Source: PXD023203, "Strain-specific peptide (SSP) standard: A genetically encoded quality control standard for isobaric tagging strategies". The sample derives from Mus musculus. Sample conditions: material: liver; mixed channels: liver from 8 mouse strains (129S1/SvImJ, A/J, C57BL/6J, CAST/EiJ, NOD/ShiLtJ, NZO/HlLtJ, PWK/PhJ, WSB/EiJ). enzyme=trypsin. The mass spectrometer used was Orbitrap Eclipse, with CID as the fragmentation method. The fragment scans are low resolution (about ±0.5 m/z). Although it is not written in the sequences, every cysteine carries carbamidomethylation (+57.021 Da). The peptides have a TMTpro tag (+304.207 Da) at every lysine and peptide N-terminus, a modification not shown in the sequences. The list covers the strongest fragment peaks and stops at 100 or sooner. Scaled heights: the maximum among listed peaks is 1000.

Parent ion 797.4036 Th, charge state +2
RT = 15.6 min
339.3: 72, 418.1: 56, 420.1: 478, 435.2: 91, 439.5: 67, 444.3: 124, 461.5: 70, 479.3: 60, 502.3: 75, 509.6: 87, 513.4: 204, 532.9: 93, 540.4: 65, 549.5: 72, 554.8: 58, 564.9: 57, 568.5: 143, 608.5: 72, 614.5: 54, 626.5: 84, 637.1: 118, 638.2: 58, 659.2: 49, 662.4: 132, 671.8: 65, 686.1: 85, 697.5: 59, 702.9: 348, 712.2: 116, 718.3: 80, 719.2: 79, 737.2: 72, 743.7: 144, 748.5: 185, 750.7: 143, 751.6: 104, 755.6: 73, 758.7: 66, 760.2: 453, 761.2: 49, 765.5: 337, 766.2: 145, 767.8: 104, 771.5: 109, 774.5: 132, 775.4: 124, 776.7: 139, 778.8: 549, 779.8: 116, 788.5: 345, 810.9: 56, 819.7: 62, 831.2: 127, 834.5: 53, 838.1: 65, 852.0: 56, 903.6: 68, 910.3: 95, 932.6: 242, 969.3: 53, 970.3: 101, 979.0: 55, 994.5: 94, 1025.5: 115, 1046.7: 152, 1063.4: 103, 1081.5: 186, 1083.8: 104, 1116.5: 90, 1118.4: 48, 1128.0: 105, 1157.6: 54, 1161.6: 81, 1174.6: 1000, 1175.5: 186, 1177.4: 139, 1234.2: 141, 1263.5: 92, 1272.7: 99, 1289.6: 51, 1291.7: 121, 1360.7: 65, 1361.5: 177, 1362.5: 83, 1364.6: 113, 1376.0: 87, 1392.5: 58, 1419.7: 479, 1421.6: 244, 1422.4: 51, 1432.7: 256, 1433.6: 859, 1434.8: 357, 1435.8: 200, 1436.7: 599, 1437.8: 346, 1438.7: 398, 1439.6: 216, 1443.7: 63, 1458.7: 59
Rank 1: DQNTACSPLQR
Probability: 99%
Modified residues: only the fixed ones; Share of listed intensity explained: 27%; Cleavages seen: 7 of 10; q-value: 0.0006; Protein match: Dihydropyrimidine dehydrogenase [NADP(+)] (Dpyd, Q8CHR6); Species: Mus musculus; Order not fixed by the main ion series: Q2-N3, T4-A5, P8-L9
Peaks accounted for: y4 (513.4); y6 (760.2); y8 (932.6); y10 (1174.6); b1 (420.1); b3 (662.4); b5 (834.5); b6 (994.5); b7 (1081.5); b9 (1291.7); b10 (1419.7); y10-NH3 (1157.6); b8-NH3 (1161.6); parent-H2O++ (788.5); y6 isotope (761.2); y10 isotope (1175.5)